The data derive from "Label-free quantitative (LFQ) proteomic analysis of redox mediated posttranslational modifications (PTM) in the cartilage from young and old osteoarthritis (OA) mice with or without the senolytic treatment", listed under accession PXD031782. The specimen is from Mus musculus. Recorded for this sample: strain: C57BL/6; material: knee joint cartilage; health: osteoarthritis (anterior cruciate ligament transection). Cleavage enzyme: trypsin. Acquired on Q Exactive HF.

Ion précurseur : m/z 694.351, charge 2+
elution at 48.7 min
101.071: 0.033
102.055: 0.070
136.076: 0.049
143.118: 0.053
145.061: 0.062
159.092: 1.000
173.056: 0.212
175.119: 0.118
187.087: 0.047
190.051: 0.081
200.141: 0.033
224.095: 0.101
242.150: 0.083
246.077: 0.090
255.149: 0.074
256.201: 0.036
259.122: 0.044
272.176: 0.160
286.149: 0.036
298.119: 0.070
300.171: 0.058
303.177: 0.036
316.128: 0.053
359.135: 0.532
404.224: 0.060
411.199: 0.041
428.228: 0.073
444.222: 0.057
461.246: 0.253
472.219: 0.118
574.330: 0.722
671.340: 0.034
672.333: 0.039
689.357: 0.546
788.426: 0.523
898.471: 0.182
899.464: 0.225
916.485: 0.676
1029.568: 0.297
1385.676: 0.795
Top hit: [Carbamyl]-EWLQVDLGTQR
Match confidence: good, 90%
Could also be: none close
Modified residues: carbamylation on the N-terminus | Calculated mass: 1386.6892 Da | Share of listed intensity explained: 80% | Bonds covered: 10 of 10 | Source protein: Lactadherin (Mfge8, P21956) | Location: 365-375
Marked peaks:
101.071: 0.033 <imm(Q)>
102.055: 0.070 <imm(E)>
136.076: 0.049 <?>
143.118: 0.053 <?>
145.061: 0.062 <a1>
159.092: 1.000 <imm(W)>
173.056: 0.212 <b1>
175.119: 0.118 <y1>
187.087: 0.047 <?>
190.051: 0.081 <?>
200.141: 0.033 <?>
224.095: 0.101 <?>
242.150: 0.083 <internal LQ>
246.077: 0.090 <?>
255.149: 0.074 <?>
256.201: 0.036 <?>
259.122: 0.044 <?>
272.176: 0.160 <internal WL-CO>
286.149: 0.036 <y2-NH3>
298.119: 0.070 <?>
300.171: 0.058 <internal WL>
303.177: 0.036 <y2>
316.128: 0.053 <?>
359.135: 0.532 <b2>
404.224: 0.060 <y3>
411.199: 0.041 <?>
428.228: 0.073 <internal WLQ>
444.222: 0.057 <a3>
461.246: 0.253 <y4>
472.219: 0.118 <b3>
574.330: 0.722 <y5>
671.340: 0.034 <y6-H2O>
672.333: 0.039 <y6-NH3>
689.357: 0.546 <y6>
788.426: 0.523 <y7>
898.471: 0.182 <y8-H2O>
899.464: 0.225 <y8-NH3>
916.485: 0.676 <y8>
1029.568: 0.297 <y9>
1385.676: 0.795 <?>